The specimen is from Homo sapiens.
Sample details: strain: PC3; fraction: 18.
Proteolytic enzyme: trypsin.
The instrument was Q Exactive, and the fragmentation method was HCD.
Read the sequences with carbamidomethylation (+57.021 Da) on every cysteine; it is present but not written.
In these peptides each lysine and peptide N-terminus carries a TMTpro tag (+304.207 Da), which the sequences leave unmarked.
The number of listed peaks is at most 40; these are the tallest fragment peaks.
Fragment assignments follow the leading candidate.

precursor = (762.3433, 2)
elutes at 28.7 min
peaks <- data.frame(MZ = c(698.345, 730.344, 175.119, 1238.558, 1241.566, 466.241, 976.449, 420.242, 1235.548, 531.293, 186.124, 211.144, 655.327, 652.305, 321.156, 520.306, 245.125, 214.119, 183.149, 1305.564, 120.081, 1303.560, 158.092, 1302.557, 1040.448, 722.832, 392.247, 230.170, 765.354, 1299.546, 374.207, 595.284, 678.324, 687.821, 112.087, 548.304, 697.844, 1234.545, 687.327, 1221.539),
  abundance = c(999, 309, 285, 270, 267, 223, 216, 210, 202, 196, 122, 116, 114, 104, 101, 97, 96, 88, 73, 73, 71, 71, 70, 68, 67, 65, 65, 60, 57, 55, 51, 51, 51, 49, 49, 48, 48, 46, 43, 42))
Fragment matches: y1 +R = 175.119; y4 +GFS = 466.241; y5 +E = 595.284; b1 +D = 420.242; b2 +Q = 548.304; y1-NH3 = 158.092; y2-NH3 = 245.125; y6-CH4SO = 678.324; y7-CH4SO = 765.354; y9-CH4SO = 1040.448; a1 = 392.247; a2 = 520.306; precursor-CH4SO^2 = 730.344; R-NH3 immonium = 112.087; F immonium = 120.081
Candidate: DQM[Oxidation]SM[Oxidation]EGFSR
Confidence in the match: 0.99
Modified residues: oxidation on M3 and oxidation on M5
Calculated monoisotopic mass: 1522.6717 Da
Mass error: +0.2 ppm
Bond coverage: 5 of 9
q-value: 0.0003
Taxon: Homo sapiens
Measured neutral mass: 1522.672 Da
Order taken from the database: M3-M5, G7-S9